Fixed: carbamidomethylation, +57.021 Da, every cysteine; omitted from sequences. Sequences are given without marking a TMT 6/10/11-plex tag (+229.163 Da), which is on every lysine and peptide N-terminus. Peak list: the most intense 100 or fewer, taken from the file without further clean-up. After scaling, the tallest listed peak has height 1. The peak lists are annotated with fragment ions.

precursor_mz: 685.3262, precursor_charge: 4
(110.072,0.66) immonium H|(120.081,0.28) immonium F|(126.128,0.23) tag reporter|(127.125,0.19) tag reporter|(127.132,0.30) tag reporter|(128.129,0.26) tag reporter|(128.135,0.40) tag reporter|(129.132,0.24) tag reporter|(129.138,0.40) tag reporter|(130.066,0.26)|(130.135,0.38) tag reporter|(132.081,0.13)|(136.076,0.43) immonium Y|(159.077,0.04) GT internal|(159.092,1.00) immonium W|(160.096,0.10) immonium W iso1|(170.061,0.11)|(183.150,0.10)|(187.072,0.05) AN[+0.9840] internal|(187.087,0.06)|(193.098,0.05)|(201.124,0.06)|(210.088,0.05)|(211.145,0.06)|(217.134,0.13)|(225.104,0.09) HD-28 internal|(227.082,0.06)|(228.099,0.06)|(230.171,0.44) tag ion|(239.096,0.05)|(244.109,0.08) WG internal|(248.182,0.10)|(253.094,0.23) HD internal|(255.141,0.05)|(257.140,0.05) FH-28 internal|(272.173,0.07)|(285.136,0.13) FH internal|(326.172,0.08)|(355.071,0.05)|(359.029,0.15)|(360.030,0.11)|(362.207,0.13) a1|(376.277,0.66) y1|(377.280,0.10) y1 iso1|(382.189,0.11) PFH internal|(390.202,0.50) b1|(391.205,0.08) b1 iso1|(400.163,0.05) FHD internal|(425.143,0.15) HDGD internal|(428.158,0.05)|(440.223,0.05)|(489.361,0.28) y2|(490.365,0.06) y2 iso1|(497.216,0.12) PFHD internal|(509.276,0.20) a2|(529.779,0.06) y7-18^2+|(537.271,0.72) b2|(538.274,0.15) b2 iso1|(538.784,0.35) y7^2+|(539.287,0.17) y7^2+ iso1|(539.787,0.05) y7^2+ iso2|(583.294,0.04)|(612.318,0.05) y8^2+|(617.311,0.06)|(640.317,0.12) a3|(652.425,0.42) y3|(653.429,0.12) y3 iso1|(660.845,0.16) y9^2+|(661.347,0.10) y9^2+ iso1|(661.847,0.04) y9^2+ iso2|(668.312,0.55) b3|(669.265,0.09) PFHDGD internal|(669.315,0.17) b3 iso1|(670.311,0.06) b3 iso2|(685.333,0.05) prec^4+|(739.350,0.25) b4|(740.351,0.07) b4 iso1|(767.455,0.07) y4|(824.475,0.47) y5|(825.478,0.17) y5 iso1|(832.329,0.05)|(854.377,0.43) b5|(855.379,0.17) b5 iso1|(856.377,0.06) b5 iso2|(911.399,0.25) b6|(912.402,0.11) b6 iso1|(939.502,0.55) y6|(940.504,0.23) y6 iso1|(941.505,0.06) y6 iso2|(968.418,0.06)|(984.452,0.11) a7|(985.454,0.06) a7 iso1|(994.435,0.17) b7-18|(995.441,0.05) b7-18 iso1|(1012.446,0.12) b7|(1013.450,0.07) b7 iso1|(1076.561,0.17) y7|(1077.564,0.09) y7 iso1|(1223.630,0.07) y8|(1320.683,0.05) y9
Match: CFMAN[+0.9840]GTWGYPFHDGDYLK (secure)
Modifications: deamidation on N5
Elemental formula: C121[13C]8H178N26[15N]2O34S2
Calculated mass: 2737.2711 Da
Precursor error: +1.7 ppm
Cleavages seen: 16 of 18

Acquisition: This one is from Mus musculus. Conditions of this sample: strain: C57BL/6J; material: pancreatic islets.